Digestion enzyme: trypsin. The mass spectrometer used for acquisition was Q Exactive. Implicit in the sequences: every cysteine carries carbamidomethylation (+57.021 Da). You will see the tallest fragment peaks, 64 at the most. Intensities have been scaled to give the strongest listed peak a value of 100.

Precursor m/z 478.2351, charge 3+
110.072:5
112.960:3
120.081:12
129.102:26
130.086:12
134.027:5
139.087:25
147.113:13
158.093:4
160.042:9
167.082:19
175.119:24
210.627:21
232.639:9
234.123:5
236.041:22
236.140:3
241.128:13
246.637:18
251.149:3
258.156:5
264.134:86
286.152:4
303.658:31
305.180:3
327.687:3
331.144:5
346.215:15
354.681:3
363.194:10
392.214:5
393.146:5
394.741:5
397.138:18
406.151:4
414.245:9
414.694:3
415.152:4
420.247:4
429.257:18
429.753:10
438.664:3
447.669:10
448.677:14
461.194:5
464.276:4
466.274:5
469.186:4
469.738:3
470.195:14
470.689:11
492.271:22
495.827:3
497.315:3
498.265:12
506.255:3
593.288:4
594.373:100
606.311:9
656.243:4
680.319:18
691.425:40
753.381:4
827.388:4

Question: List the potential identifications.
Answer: TRPHNFSSNSGTK
Confidence: secure, 99%

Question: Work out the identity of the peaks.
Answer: 110.072 imm. H, 120.081 imm. F, 129.102 y1-H2O+, 130.086 y1-NH3+, 147.113 y1+, 241.128 b2-NH3+, 246.637 b4++, 258.156 b2+, 303.658 b5++, 305.180 y3+, 392.214 y4+, 492.271 b4+, 506.255 y5+, 593.288 y6+, 606.311 b5+, 680.319 y7+, 753.381 b6+, 827.388 y8+

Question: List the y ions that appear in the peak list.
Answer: y1, y3, y4, y5, y6, y7 and y8.